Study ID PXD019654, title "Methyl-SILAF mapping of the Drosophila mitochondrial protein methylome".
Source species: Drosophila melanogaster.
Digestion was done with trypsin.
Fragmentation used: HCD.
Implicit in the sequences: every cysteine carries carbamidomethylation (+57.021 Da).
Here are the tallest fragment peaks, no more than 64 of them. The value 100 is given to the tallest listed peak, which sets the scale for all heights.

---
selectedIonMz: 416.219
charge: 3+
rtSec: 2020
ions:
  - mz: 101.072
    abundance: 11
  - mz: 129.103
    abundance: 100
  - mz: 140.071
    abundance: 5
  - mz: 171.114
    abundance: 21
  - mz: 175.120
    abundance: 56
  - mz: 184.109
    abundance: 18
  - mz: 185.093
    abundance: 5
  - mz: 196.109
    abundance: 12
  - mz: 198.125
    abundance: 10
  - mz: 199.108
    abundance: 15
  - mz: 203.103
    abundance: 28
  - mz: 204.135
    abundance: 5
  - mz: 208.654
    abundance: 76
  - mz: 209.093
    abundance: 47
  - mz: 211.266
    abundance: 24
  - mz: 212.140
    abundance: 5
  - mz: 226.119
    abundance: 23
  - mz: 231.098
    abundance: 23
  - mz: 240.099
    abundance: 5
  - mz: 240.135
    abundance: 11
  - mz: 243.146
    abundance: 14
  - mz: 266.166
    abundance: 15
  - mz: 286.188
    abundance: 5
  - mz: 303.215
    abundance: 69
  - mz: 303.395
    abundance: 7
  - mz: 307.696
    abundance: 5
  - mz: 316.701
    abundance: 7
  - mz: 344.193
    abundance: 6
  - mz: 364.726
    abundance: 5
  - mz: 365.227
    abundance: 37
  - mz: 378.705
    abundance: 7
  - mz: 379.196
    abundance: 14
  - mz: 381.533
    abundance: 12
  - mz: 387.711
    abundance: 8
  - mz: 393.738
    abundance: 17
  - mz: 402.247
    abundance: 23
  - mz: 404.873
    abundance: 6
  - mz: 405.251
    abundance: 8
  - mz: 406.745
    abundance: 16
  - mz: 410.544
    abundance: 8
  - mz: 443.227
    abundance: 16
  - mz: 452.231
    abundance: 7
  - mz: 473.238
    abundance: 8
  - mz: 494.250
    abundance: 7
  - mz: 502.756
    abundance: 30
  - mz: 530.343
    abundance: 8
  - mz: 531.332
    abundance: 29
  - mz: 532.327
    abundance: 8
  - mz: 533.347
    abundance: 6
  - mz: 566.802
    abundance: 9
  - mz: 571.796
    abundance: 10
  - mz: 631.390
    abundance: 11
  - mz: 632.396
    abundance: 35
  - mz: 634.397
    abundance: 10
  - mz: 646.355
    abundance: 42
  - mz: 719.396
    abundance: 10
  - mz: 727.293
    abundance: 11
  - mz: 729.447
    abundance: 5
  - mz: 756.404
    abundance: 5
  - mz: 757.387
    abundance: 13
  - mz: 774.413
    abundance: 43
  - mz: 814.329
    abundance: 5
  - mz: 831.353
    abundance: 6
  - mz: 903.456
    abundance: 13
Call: NKTEQDDIKR (99%)
Mods: none
Chemical formula: C50H87N17O20
Theoretical neutral mass: 1245.6313 Da
Intensity explained: 52%
Bond coverage: 9 of 9
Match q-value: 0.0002
From protein: BcDNA.GH08312 (Sap-r, Q9Y125)
Location: 793-802
Protein's organism: Drosophila melanogaster
Residues whose order the peaks leave open: none
Annotation: 101.072 is immonium Q; 175.120 is y1; 203.103 is int(TE-28); 208.654 is y3^2; 226.119 is b2-17; 231.098 is int(TE); 243.146 is b2; 266.166 is y4^2; 286.188 is y2-17; 303.215 is y2; 344.193 is b3; 378.705 is y6-18^2; 379.196 is y6-17^2; 387.711 is y6^2; 410.544 is precursor-17^3; 443.227 is y7-18^2; 452.231 is y7^2; 473.238 is b4; 502.756 is y8^2; 531.332 is y4; 566.802 is y9^2; 646.355 is y5; 756.404 is y6-18; 757.387 is y6-17; 774.413 is y6; 814.329 is b7-17; 831.353 is b7; 903.456 is y7